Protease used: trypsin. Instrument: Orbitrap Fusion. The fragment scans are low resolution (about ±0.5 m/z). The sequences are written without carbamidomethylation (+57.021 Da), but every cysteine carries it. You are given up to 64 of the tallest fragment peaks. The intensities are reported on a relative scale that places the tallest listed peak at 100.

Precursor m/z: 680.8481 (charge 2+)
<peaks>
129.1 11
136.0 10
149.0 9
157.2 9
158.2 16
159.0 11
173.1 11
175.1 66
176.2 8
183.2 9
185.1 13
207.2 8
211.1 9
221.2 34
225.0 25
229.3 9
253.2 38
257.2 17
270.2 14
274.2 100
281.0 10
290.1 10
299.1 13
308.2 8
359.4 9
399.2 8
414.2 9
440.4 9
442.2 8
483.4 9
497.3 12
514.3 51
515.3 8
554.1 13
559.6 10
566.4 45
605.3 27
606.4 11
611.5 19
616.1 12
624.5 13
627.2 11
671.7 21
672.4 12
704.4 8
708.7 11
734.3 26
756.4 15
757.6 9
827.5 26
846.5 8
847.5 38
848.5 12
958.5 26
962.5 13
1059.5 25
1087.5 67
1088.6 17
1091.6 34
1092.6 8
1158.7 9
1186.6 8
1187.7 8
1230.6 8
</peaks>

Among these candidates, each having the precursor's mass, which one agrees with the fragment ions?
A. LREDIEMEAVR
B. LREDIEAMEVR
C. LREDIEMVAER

Candidate B: LREDIEAMEVR.

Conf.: 99%
Labelled peaks:
y2 274.2
b9 1087.5
y1 175.1
b4 514.3
y7 847.5
b2-NH3 253.2
y9 1091.6
y5 605.3
b7 827.5
y6 734.3
b8 958.5
a9 1059.5
b9 iso1 1088.6
y2-NH3 257.2
b6 756.4
b2 270.2
y8 962.5
y10++ 624.5
b4-NH3 497.3
y7 iso1 848.5
y5 iso1 606.4
a10 1158.7
y1-H2O 157.2
b6 iso1 757.6
b3 399.2
y10-NH3 1230.6
y9 iso1 1092.6
b10 1186.6
b4 iso1 515.3